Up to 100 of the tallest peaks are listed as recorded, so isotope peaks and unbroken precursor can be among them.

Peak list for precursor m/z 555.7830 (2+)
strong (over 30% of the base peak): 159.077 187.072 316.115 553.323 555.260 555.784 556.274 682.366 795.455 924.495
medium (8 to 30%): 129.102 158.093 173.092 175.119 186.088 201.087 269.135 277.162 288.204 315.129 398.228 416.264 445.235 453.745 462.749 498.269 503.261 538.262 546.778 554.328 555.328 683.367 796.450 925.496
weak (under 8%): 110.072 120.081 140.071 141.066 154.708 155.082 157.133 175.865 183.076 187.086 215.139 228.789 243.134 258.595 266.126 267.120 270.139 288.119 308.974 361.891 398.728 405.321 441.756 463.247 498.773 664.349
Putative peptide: N(deam)AELEHQLR
Conf.: very strong, 99%
Mass error: +4.4 ppm | Matched intensity: 73% | Backbone bonds with an ion: 8 of 8 | Protein's organism: Homo sapiens | Precursor neutral mass: 1109.551 Da | Order not shown by the fragments: none
Marked peaks:
| m/z | ion |
|---|---|
| 682.366 | y5 |
| 553.323 | y4 |
| 555.784 | prec++ |
| 795.455 | y6 |
| 316.115 | b3 |
| 187.072 | b2 |
| 159.077 | a2 |
| 924.495 | y7 |
| 453.745 | y7-H2O++ |
| 462.749 | y7++ |
| 398.228 | y6++ |
| 416.264 | y3 |
| 175.119 | y1 |
| 925.496 | y7 isotope |
| 554.328 | y4 isotope |
| 158.093 | y1-NH3 |
| 498.269 | y8++ |
| 683.367 | y5 isotope |
| 546.778 | prec-H2O++ |
| 288.204 | y2 |
| 277.162 | y4++ |
| 173.092 | internal-AE-CO |
| 201.087 | internal-AE |
| 498.773 | y8++ isotope |
| 288.119 | a3 |
| 664.349 | y5-H2O |
| 463.247 | y7++ isotope |
| 243.134 | internal-EL |
| 398.728 | y6++ isotope |
| 215.139 | internal-EL-CO |
| 266.126 | internal-HQ |
| 183.076 | internal-AE-H2O |
| 110.072 | immonium H |

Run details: The sample comes from Homo sapiens. Digest: trypsin. Fragmentation was done with HCD.